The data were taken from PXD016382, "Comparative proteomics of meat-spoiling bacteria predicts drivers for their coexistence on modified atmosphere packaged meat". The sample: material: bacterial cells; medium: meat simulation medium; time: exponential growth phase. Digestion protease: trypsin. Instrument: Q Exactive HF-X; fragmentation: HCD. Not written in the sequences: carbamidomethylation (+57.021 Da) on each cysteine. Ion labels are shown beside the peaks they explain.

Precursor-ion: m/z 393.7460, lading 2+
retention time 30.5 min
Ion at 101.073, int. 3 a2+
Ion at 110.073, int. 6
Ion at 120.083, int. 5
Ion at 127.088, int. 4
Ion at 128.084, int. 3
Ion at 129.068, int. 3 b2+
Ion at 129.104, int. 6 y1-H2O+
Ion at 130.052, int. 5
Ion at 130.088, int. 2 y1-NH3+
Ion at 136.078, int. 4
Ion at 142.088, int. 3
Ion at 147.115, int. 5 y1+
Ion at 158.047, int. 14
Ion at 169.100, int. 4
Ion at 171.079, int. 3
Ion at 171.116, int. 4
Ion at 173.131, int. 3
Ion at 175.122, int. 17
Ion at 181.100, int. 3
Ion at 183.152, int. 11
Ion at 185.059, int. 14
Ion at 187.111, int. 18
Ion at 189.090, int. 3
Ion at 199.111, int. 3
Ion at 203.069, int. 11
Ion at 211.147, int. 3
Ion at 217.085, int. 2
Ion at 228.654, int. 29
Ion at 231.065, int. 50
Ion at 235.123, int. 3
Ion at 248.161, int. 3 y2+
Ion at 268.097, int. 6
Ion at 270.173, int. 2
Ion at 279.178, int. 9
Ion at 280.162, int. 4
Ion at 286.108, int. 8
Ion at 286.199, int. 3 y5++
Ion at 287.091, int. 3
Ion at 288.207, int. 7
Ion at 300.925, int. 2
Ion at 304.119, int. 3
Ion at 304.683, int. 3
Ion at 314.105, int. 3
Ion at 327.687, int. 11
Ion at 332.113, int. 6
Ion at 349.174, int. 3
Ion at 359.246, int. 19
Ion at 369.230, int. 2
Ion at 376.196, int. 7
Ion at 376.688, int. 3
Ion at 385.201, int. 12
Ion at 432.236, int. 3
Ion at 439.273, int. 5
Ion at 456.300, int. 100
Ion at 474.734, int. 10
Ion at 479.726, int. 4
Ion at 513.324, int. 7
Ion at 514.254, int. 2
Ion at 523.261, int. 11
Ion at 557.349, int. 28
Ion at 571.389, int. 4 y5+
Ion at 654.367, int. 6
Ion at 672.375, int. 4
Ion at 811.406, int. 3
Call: GASPIITK
Chance of being right: 0.90
Molecular formula: C35H63N9O11
Theoretical neutral mass: 785.4647 Da
Observed mass: 785.477 Da
Order not fixed by the main ion series: G1-A2, P4-I6